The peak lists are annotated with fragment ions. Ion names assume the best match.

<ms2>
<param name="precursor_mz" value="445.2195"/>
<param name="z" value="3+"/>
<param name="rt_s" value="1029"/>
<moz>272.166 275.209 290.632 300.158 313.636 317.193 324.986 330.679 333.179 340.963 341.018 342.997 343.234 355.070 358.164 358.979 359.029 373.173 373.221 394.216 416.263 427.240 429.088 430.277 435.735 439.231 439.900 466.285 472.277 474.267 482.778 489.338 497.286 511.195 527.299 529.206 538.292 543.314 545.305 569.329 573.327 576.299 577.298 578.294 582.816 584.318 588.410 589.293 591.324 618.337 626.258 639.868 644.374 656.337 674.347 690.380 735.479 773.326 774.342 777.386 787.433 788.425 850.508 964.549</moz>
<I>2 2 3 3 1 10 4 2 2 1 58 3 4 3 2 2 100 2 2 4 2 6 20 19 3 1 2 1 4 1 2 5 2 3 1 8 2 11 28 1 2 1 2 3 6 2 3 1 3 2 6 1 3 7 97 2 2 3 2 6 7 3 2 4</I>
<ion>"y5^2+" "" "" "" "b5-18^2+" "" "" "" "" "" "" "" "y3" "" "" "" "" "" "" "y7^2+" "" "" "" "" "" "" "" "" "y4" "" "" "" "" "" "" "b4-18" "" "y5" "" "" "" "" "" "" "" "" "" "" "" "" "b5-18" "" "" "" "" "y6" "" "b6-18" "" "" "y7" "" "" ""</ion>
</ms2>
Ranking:
1. EC[Carbamidomethyl]KEPFAEVPK (prob. 90%)
Modified residues: carbamidomethylation on C2 | Molecular formula: C59H92N14O19S | Bond coverage: 5 of 10 | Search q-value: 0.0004 | Protein's organism: Myxococcus xanthus | Residues the ladder does not order: E1-E4, V9-K11

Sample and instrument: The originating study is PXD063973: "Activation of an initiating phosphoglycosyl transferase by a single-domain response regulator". The sample analysed here came from Myxococcus xanthus DK 1622. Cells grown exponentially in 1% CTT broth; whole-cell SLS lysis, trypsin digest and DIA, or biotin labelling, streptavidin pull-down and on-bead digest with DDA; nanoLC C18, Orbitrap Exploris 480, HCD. Conditions of this sample: strain: DK1622 background; material: cells. Protein cleavage by trypsin. The fragmentation method was HCD, and the measurements were made on Orbitrap Exploris 480.